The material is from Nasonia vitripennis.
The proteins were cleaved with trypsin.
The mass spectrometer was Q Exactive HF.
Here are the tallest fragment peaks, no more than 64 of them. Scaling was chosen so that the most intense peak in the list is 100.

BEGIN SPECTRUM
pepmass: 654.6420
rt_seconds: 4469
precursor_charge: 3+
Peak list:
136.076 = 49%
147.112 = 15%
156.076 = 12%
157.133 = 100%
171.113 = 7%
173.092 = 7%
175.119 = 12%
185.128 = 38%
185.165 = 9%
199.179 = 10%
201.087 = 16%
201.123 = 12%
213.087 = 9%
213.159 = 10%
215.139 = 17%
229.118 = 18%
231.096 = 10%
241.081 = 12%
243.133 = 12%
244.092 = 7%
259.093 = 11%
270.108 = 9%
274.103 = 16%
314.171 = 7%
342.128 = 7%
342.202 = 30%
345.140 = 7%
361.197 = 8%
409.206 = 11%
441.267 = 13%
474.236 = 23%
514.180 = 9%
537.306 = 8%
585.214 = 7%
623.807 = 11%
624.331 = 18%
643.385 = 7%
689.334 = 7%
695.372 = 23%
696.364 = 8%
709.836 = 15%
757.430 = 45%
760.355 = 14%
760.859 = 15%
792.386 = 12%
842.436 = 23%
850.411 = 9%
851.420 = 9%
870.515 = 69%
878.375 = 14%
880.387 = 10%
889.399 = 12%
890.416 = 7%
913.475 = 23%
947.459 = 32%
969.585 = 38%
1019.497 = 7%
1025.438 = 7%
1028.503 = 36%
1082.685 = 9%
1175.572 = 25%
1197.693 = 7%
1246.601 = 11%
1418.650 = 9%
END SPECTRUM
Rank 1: AIEETGDAFDAFASKFDK
Confidence in the match: 99%
Chemical formula: C88H128N20O31
Monoisotopic mass: 1960.9054 Da
Precursor mass error: -0.6 ppm
Matched intensity: 42%
Bonds covered: 14 of 17
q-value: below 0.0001
Neutral mass: 1960.904 Da
Order taken from the database: A1-I2, G6-D7, F16-D17
What each peak is: 147.112 y1, 157.133 a2, 185.128 b2, 244.092 internal GDA, 274.103 internal TGD, 314.171 b3, 345.140 internal TGDA, 409.206 y3, 537.306 y4, 623.807 y11^2, 624.331 y5, 695.372 y6, 709.836 y13^2, 760.355 y14^2, 760.859 y14^2 iso1, 842.436 y7, 880.387 y16-H2O^2, 889.399 y16^2, 913.475 y8, 1028.503 y9, 1175.572 y10, 1246.601 y11, 1418.650 y13